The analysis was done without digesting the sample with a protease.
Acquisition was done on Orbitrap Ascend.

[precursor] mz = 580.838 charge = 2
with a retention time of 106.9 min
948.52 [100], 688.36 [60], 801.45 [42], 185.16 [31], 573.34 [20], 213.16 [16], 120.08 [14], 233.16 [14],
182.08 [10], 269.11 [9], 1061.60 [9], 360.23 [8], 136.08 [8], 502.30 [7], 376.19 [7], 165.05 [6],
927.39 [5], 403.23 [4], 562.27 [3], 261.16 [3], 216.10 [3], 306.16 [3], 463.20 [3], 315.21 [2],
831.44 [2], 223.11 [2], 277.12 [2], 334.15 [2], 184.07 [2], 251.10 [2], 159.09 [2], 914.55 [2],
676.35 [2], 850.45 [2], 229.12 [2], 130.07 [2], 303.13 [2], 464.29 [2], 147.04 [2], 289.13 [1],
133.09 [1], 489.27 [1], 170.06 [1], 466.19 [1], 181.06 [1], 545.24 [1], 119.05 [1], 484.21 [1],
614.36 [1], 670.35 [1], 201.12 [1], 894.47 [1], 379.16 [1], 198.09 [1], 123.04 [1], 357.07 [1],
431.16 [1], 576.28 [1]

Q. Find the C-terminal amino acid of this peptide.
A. That is valine (V).

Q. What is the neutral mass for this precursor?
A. 1159.661 Da; that is (m/z − 1.00728) times 2.

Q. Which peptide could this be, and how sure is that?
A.
1. VLFLDAVREV (confidence 99%)

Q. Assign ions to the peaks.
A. imm. F = 120.08, a2 = 185.16, b2 = 213.16, y2-H2O = 229.12, int. LF-CO = 233.16, int. LF = 261.16, b3 = 360.23, int. FLD = 376.19, y3 = 403.23, int. LFLD = 489.27, y4 = 502.30, y5 = 573.34, y6-H2O = 670.35, y6 = 688.36, y7 = 801.45, b8 = 914.55, y8 = 948.52, y9 = 1061.60